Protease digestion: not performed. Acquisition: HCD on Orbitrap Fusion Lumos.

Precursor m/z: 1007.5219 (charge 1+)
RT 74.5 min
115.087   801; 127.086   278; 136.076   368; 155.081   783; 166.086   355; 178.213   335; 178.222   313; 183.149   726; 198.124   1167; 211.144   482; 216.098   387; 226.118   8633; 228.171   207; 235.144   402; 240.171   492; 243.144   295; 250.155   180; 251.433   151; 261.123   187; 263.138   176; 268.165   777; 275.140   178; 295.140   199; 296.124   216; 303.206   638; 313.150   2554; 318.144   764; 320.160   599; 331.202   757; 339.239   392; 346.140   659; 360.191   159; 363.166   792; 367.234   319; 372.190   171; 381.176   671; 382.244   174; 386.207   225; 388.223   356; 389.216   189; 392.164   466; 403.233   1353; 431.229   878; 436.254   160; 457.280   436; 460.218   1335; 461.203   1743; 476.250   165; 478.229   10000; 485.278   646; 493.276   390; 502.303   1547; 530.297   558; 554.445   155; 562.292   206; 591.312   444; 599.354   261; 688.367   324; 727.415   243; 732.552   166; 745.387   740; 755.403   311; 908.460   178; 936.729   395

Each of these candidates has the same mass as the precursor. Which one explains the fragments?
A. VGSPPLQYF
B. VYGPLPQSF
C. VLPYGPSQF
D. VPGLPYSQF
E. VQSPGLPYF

(B)
How many b and y ions match? 2 for A, 10 for B, 5 for C, 4 for D and 2 for E.

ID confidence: 0.99
Explained peaks: 166.086 -> y1 +F, 381.176 -> y3 +QS, 478.229 -> y4 +P, 591.312 -> y5 +L, 688.367 -> y6 +P, 745.387 -> y7 +G, 263.138 -> b2 +VY, 320.160 -> b3 +G, 530.297 -> b5 +PL, 755.403 -> b7 +PQ, 363.166 -> y3-H2O, 460.218 -> y4-H2O, 461.203 -> y4-NH3, 235.144 -> a2, 502.303 -> a5, 727.415 -> a7, 268.165 -> internal GPL, 295.140 -> internal PQS-H2O, 313.150 -> internal PQS, 318.144 -> internal YGP, 431.229 -> internal YGPL, 436.254 -> internal PLPQ, 136.076 -> Y immonium